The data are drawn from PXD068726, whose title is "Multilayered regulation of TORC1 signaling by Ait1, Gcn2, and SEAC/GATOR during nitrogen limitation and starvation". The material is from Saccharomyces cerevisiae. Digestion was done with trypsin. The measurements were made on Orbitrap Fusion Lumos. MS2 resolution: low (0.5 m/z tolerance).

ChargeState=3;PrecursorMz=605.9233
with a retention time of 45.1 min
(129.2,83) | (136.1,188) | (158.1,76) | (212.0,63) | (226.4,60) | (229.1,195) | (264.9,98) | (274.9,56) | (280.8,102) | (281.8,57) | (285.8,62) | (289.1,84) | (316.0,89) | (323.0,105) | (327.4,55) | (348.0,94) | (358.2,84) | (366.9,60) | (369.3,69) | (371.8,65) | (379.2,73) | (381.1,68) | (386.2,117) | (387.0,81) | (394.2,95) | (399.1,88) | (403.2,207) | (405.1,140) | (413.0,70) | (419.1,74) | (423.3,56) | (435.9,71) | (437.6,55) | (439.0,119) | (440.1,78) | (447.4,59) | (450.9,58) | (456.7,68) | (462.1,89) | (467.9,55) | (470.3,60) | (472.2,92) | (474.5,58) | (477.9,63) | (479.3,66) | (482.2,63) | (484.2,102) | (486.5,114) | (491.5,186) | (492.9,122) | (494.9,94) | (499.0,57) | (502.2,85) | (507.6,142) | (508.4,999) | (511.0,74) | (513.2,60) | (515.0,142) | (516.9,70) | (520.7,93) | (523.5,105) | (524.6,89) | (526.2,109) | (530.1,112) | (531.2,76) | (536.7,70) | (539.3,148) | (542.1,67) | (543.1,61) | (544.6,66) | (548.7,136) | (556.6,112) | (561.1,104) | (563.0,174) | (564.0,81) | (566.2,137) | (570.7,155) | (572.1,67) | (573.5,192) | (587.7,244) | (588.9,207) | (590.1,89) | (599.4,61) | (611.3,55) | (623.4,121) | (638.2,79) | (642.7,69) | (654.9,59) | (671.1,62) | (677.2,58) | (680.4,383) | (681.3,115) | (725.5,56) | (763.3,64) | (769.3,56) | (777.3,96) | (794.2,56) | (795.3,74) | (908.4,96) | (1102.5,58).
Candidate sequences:
1. NNSSNYNNNNGGYNGGR [very strong]
PTMs: none
Molecular formula: C70H102N28O30
Error: +9.0 ppm
Explained intensity: 17%
Backbone bonds with an ion: 6 of 16
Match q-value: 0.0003
Protein: ATP-dependent RNA helicase DED1 (DED1, P06634)
Residues: 35-51
Residues the ladder does not order: S4-N10, Y13-N14, G15-R17
Fragment ions:
ion	m/z
immonium Y	136.1
y1-NH3	158.1
b2	229.1
y3	289.1
b3	316.0
y4-NH3 or b4-NH3	386.2
y4 or b4	403.2
y5	566.2
y6	623.4
y7	680.4
y7 iso1	681.3
b8 or y9	908.4